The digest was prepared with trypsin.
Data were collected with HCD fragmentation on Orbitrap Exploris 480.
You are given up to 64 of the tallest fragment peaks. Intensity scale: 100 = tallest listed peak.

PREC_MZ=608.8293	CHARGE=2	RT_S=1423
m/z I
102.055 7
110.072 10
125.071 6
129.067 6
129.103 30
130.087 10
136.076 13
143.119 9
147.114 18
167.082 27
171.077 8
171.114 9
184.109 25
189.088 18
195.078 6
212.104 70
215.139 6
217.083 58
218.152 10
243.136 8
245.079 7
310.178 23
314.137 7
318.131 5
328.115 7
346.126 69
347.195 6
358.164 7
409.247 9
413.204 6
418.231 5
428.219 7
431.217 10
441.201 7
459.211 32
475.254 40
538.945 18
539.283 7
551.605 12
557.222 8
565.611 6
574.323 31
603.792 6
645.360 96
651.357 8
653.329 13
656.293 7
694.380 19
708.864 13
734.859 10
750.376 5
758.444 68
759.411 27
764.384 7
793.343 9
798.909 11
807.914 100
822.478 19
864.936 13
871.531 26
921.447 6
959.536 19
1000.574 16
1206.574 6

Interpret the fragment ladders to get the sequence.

With m/z 608.8293 and charge 2+, the precursor has a neutral mass of 1215.644 Da.

y ladder, starting at 19.018 for water plus a proton, read from the C-terminus:
y1 147.114: +128.096 = K
y2 218.152: +71.038 = A
y3 347.195: +129.043 = E
y4 418.231: +71.036 = A
y5 475.254: +57.023 = G
y6 574.323: +99.069 = V
y7 645.360: +71.037 = A
y8 758.444: +113.084 = L/I
y9 871.531: +113.087 = L/I
y10 1000.574: +129.043 = E
Remaining mass between the last y ion and MH+: 216.08 = a gap that could be C + L/I, or D + T, or E + S

b series | from N-terminus | start H+ (1.007):
b2 217.083: +216.076 = a gap that could be C + L/I, or D + T, or E + S
b3 346.126: +129.043 = E
b4 459.211: +113.085 = L/I

Together the steps give <216.076>ELLAVGAEAK, with each open stretch written as its mass. Any L could be I.

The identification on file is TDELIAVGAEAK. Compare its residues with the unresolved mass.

TD accounts for the 216.076 gap (calc. 216.075).
Whole peptide: calculated 1215.635 Da, measured 1215.644.

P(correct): 0.99
Labelled peaks: y7 at 645.36, b3 at 346.13, y8 at 758.44, b2 at 217.08, y5 at 475.25, b4 at 459.21, y6 at 574.32, y1-18 at 129.10, y9 at 871.53, y1 at 147.11, a2 at 189.09, y10 at 1000.57, y1-17 at 130.09, a4 at 431.22, y2 at 218.15, internal AV at 171.11, internal AV-28 at 143.12, internal EL at 243.14, internal DE at 245.08, b4-18 at 441.20, imm(E) at 102.06, internal DEL at 358.16, b3-18 at 328.12, internal GA at 129.07, internal EL-28 at 215.14, y3 at 347.20, y4 at 418.23, a3 at 318.13